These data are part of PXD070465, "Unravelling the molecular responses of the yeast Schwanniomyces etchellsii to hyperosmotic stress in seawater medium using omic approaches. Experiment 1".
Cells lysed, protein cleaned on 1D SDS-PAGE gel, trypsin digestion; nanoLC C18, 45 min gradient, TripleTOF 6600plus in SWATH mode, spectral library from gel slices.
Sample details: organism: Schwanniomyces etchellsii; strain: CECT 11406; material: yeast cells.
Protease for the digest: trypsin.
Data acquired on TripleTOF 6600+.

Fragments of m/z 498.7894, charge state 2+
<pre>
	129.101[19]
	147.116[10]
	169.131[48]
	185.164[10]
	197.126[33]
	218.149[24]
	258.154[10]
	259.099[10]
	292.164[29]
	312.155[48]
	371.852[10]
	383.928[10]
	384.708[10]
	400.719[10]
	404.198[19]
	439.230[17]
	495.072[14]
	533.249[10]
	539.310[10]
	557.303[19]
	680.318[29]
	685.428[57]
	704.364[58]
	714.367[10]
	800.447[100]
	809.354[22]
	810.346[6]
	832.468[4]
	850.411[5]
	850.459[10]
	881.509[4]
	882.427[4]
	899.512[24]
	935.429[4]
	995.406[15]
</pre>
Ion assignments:
129.101 → y1-18
169.131 → a2
197.126 → b2
218.149 → y2
312.155 → b3
685.428 → y6
800.447 → y7
832.468 → b8-18
850.459 → b8
881.509 → y8-18
899.512 → y8
Peptide: PVDPEKLAK [99%]
Mods: none | Calculated mass: 995.5651 Da | Explained intensity: 52% | Bonds covered: 5 of 8 | Observed mass: 995.564 Da | Order not fixed by the main ion series: P4-L7